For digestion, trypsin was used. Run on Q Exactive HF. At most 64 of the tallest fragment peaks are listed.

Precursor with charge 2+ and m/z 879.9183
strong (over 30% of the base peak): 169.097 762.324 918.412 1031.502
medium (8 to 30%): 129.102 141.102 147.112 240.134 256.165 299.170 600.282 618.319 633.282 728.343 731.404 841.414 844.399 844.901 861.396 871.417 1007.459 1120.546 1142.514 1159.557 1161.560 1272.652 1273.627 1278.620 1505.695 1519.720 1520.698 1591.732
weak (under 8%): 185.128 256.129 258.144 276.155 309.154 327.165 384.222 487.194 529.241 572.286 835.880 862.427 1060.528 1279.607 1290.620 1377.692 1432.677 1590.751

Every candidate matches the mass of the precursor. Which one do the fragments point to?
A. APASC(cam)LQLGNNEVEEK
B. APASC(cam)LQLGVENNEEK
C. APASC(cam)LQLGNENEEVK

B = APASC(cam)LQLGVENNEEK. Number of matched b and y ions: 18 for A, 20 for B and 18 for C.

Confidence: confident, 99%
Assignments:
  129.102 y1-18
  141.102 a2
  147.112 y1
  169.097 b2
  240.134 b3
  256.129 internal PAS
  258.144 y2-18
  276.155 y2
  299.170 a4
  309.154 b4-18
  327.165 b4
  487.194 b5
  529.241 internal PASC(cam)L
  572.286 a6
  600.282 b6
  633.282 y5
  728.343 b7
  762.324 y6
  835.880 y15-17^2+
  841.414 b8
  844.399 y15^2+
  844.901 y15^2+ 13C
  861.396 y7
  871.417 parent-17^2+
  918.412 y8
  1031.502 y9
  1142.514 y10-17
  1159.557 y10
  1272.652 y11
  1432.677 y12
  1519.720 y13
  1590.751 y14